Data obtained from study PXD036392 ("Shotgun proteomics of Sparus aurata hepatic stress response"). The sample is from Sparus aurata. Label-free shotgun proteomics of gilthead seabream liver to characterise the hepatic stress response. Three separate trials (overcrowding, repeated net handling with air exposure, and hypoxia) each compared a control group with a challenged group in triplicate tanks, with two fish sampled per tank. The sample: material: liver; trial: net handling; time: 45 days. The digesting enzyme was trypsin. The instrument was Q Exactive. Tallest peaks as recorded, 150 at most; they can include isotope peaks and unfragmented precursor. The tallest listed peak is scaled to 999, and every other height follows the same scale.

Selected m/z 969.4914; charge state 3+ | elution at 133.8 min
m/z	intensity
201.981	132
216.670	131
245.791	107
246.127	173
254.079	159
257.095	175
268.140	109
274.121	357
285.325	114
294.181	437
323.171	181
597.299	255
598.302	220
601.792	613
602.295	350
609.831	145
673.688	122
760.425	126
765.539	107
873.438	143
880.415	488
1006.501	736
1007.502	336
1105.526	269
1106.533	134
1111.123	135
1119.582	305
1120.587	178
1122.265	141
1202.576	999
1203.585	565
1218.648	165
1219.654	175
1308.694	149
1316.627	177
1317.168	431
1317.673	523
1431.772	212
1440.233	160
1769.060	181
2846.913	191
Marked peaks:
  597.299 y5
  880.415 y8
  1105.526 y10
  1202.576 y11
  601.792 y11++
  1316.627 y12
  1317.168 y25++
  274.121 b2
  246.127 a2
  294.181 int PPV
  323.171 int PPQ
  598.302 int PGQALM
  602.295 y11++ M+1
  1106.533 y10 M+1
  1203.585 y11 M+1
  1317.673 y25++ M+1
Candidate sequences:
#1 LC[Carbamidomethyl]PPVPGQALMDLVVNPPQPGEPSHEK (about even)